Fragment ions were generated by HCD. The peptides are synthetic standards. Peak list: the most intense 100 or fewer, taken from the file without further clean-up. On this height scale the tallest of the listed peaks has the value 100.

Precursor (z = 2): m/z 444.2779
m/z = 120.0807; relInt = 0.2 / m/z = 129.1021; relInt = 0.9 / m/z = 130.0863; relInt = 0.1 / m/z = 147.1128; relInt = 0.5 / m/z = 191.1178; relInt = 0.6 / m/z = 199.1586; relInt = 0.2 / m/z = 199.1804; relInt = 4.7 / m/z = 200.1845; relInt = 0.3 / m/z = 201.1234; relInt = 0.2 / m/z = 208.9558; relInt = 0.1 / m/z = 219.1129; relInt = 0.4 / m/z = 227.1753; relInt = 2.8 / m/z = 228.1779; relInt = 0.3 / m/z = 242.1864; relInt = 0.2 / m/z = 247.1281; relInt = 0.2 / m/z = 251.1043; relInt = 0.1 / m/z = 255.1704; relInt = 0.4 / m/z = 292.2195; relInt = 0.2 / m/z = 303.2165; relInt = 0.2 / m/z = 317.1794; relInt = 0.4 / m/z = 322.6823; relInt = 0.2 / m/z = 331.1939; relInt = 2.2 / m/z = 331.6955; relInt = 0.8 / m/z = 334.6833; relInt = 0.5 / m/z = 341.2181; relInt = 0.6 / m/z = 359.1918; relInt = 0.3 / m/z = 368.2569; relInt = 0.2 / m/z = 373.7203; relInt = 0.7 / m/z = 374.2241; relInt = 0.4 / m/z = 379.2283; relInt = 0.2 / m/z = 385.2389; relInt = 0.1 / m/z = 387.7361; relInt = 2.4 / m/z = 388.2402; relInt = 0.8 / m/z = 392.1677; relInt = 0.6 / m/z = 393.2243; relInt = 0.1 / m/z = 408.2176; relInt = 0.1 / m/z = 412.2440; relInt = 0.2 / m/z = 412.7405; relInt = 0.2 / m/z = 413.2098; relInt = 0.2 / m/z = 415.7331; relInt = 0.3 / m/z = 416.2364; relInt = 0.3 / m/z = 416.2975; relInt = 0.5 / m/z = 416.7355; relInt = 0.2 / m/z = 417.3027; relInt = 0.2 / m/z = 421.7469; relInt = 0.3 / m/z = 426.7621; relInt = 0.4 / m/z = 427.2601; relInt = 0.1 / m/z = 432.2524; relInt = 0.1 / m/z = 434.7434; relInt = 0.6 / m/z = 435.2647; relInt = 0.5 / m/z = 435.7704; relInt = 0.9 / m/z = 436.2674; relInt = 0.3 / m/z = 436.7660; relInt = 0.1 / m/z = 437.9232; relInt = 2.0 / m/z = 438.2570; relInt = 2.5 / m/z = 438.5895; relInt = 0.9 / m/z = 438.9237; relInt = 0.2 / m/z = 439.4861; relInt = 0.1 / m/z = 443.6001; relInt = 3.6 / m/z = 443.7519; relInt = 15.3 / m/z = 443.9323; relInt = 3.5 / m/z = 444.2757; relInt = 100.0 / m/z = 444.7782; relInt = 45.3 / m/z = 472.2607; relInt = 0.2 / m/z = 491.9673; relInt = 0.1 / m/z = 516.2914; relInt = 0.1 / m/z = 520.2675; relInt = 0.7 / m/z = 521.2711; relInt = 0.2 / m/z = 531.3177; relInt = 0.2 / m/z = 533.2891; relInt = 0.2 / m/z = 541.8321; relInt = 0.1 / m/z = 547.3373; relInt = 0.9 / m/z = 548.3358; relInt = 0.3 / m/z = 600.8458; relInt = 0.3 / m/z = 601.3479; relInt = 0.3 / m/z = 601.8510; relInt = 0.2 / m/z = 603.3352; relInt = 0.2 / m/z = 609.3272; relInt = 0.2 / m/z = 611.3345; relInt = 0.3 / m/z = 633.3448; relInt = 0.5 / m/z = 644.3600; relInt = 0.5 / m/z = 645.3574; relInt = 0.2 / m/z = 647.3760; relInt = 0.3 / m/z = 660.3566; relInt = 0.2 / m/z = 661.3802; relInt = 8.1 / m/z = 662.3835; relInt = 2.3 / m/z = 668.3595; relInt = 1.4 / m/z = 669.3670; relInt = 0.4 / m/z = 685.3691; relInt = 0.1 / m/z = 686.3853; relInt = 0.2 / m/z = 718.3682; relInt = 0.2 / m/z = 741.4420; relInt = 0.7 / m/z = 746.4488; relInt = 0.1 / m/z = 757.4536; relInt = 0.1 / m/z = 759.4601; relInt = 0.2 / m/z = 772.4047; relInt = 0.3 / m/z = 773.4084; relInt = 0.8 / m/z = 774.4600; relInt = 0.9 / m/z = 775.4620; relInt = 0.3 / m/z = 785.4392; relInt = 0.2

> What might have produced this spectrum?
LLNMLRK [very strong]

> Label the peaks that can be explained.
129.10 y(1)-H2O
130.09 y(1)-NH3
147.11 y(1)
199.18 a(2)
200.18 a(2) iso1
227.18 b(2)
228.18 b(2) iso1
303.22 y(2)
322.68 y(5)-NH3 2+
331.19 y(5) 2+
331.70 y(5) 2+ iso1
341.22 b(3)
387.74 y(6) 2+
388.24 y(6) 2+ iso1
416.30 y(3)
417.30 y(3) iso1
444.28 parent 2+
444.78 parent 2+ iso1
472.26 b(4)
547.34 y(4)
548.34 y(4) iso1
644.36 y(5)-NH3
645.36 y(5)-NH3 iso1
661.38 y(5)
662.38 y(5) iso1
741.44 b(6)
774.46 y(6)
775.46 y(6) iso1

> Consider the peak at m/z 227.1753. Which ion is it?
The peak at m/z 227.1753 is the ion b(2), which here means the first 2 residues (LL), charge 1+.

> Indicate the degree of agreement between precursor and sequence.
The expected m/z is 444.2784, making the error -1.1 ppm.